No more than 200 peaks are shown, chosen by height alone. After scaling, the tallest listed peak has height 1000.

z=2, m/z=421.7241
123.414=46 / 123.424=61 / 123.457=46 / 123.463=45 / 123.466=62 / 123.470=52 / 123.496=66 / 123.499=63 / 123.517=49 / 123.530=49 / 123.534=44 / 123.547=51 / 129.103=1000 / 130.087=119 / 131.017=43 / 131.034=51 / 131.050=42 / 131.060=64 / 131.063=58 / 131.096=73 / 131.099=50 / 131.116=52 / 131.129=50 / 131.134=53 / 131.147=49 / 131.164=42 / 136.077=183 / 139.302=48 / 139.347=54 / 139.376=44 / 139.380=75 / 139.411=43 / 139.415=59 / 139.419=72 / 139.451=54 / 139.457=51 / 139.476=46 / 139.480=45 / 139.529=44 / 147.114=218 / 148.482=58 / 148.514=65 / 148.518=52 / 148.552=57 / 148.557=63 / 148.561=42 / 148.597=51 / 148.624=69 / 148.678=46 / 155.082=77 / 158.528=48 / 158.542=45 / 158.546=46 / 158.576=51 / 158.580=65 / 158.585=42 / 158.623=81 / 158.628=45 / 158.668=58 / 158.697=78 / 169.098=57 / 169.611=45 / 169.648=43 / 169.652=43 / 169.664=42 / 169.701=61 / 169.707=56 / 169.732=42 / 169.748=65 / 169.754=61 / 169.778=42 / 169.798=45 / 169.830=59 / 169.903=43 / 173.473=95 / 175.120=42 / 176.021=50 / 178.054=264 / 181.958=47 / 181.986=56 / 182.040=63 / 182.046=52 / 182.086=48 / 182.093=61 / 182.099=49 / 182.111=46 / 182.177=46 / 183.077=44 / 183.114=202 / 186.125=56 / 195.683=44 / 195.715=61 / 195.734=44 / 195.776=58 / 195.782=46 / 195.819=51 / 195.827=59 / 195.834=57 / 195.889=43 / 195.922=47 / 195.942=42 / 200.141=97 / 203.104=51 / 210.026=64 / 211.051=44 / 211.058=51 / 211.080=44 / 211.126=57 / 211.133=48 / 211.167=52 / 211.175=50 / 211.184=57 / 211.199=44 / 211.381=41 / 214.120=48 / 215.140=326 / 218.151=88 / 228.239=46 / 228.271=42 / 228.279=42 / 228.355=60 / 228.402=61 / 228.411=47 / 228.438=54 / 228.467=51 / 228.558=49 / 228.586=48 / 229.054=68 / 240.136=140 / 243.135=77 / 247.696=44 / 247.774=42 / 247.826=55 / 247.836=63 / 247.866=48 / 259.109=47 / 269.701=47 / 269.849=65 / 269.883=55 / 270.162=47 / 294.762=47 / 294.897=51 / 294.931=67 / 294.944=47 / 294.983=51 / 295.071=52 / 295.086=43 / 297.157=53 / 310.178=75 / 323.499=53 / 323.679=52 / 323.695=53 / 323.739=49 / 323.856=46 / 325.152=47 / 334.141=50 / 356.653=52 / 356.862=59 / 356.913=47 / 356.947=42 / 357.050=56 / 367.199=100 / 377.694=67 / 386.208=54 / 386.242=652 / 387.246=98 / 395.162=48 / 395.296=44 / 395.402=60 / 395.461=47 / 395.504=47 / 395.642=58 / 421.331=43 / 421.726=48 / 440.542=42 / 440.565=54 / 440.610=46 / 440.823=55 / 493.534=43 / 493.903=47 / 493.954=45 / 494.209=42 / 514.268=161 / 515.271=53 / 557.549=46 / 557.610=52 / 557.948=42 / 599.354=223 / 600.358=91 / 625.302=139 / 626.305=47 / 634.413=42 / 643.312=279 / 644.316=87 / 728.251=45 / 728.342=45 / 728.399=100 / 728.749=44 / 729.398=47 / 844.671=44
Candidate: AKEFGYK (very high)
PTMs: none
Formula: C40H59N9O11
Matched intensity: 21%
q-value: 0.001
Source protein: Threonine synthase (thrC, Q1PUL7)
Species: Kuenenia stuttgartiensis
Measured neutral mass: 841.434 Da
Annotated peaks: y(1)-18 129.103; y(5) 643.312; y(1) 147.114; b(2)-17 183.114; immonium Y 136.077; y(4) 514.268; y(5)-18 625.302; y(1)-17 130.087; y(3) 367.199; b(2) 200.141; y(5) iso1 644.316; y(2) 310.178; y(6)-17^2 377.694; y(6)^2 386.208; y(4) iso1 515.271; precursor^2 421.726; y(5)-18 iso1 626.305

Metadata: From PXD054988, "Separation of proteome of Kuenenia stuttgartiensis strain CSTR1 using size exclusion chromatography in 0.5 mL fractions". The sample comes from Candidatus Kuenenia stuttgartensis. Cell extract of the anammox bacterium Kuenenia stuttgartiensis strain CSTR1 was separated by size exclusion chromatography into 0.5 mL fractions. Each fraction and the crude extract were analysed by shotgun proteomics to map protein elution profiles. Experimental condition: run type: fraction series; strain: CSTR1; material: cell extract; extract: size exclusion fraction F18 (0.5 mL); fraction: F18. Enzyme used for proteolysis: trypsin. The mass spectrometer used was Orbitrap Fusion, with HCD as the fragmentation method.